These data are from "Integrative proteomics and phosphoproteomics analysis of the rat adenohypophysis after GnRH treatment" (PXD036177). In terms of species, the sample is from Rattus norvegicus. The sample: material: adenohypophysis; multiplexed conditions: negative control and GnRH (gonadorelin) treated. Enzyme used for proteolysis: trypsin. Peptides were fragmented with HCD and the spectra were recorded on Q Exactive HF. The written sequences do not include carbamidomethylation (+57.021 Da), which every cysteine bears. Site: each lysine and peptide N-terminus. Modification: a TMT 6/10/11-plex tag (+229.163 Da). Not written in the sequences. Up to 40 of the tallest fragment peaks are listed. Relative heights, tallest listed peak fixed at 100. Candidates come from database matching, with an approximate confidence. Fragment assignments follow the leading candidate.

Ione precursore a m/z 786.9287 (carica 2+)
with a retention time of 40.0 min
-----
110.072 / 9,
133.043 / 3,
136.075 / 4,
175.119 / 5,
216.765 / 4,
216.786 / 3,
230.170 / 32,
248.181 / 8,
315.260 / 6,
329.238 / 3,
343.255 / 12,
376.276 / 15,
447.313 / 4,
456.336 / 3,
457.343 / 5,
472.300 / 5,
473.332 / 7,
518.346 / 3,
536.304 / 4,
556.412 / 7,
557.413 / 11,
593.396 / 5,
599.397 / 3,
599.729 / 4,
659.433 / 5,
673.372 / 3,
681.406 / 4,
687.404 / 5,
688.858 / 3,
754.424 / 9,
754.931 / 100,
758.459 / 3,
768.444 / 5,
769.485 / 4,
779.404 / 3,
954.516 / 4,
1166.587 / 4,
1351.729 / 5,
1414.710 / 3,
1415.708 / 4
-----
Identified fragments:
y1+: 376.276
y2+: 447.313
y3+: 518.346
y4+: 681.406
y5+: 768.444
y6+: 954.516
b1+: 343.255
b2+: 472.300
a1+: 315.260
precursor-CH4SO++: 754.931
immonium Y: 136.075
intact tag: 230.170
Best candidate: IEM(ox)WSYAAK (99%)
Modifications: oxidation on M3 | Elemental formula: C67[13C]8H115N13[15N]2O19S | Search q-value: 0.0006 | Source protein: Golgi apparatus protein 1 (Glg1, Q62638) | Taxon: Rattus norvegicus | Measured neutral mass: 1571.843 Da